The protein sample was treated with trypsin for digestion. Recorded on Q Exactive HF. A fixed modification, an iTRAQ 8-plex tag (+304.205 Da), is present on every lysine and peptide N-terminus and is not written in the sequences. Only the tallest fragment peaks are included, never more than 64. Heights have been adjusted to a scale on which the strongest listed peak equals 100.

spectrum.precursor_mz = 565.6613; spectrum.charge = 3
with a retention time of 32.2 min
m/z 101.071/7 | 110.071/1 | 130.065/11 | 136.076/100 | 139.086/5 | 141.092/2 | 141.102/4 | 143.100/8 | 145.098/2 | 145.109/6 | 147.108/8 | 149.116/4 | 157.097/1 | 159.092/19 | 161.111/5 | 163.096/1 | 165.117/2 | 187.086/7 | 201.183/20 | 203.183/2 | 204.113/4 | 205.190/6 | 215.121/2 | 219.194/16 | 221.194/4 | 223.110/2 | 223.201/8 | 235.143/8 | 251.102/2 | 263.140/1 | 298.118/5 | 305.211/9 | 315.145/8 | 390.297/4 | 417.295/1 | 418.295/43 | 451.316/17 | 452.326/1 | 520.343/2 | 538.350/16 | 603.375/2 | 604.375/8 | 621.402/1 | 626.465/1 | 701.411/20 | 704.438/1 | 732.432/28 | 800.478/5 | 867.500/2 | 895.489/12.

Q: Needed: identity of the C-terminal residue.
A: K, that is, lysine.

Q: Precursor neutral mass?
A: Mass (neutral) 1693.962 Da, computed as (m/z − 1.00728) × 3.

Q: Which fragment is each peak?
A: 451.316 y1 +K, 538.350 y2 +S, 701.411 y3 +Y, 800.478 y4 +V, 418.295 b1 +I, 604.375 b2 +W, 732.432 b3 +Q, 895.489 b4 +Y, 390.297 a1, 704.438 a3, 867.500 a4, 235.143 internal YV-CO, 251.102 internal YS, 263.140 internal YV, 315.145 internal WQ, 101.071 imm Q, 136.076 imm Y, 159.092 imm W, 305.211 intact tag

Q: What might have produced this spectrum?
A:
  IWQYVYSK (99%)

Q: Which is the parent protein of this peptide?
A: Actin related protein 1B (A0A3Q1GAZ5), residues 89 to 96; the same sequence is also encoded elsewhere (other genes: 1).

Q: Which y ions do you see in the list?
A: y1, y2, y3 and y4.

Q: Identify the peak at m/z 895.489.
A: That's b4 at m/z 895.489, in other words the first 4 residues (IWQY), charge 1+.